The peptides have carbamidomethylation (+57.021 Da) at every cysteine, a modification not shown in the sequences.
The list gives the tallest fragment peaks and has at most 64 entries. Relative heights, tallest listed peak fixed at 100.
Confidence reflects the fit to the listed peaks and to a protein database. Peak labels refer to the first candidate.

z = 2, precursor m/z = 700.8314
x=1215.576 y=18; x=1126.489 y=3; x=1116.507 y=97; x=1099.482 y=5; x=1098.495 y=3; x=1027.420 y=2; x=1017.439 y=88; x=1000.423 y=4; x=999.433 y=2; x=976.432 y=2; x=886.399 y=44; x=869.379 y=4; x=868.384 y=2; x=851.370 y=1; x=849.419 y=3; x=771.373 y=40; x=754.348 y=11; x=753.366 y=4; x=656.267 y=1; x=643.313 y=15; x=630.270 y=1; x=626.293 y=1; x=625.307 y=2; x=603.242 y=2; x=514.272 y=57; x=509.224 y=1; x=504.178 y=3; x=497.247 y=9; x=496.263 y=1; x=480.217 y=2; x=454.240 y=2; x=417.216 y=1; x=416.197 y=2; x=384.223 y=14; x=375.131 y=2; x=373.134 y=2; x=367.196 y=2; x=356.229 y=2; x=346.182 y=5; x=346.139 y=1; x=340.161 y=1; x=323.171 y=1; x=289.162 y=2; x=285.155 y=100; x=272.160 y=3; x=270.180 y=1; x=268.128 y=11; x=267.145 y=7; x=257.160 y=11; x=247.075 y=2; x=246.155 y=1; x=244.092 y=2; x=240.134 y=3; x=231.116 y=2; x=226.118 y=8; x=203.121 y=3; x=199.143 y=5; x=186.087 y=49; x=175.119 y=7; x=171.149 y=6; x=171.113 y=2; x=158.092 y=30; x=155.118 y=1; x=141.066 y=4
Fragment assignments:
175.119	y1
289.162	y2
346.182	y3
417.216	y4
514.272	y5
643.313	y6
771.373	y7
886.399	y8
1017.439	y9
509.224	y9²⁺
1116.507	y10
1215.576	y11
186.087	b2
285.155	b3
384.223	b4
625.307	y6-H2O
626.293	y6-NH3
753.366	y7-H2O
754.348	y7-NH3
868.384	y8-H2O
999.433	y9-H2O
1098.495	y10-H2O
1099.482	y10-NH3
267.145	b3-H2O
268.128	b3-NH3
367.196	b4-NH3
497.247	b5-H2O
869.379	b8-H2O
158.092	a2
257.160	a3
356.229	a4
171.113	int. AV
171.149	int. VV-CO
199.143	int. VV
203.121	int. VM-CO
226.118	int. PAG
231.116	int. VM
244.092	int. DQ
247.075	int. MD
270.180	int. AVV
340.161	int. PAGN
373.134	int. DQE
375.131	int. MDQ
504.178	int. MDQE
Leading candidate: NAVVMDQEPAGNR
Certainty: confident
Modified residues: none | Molecular formula: C56H93N19O21S | Matched intensity: 95% | Backbone bonds with an ion: 11 of 12 | Measured neutral mass: 1399.648 Da | Residues whose order the peaks leave open: N1-A2

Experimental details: Recorded for this sample: run type: standard. Frag. method: HCD. No biological sample was used; the peptides were synthesised.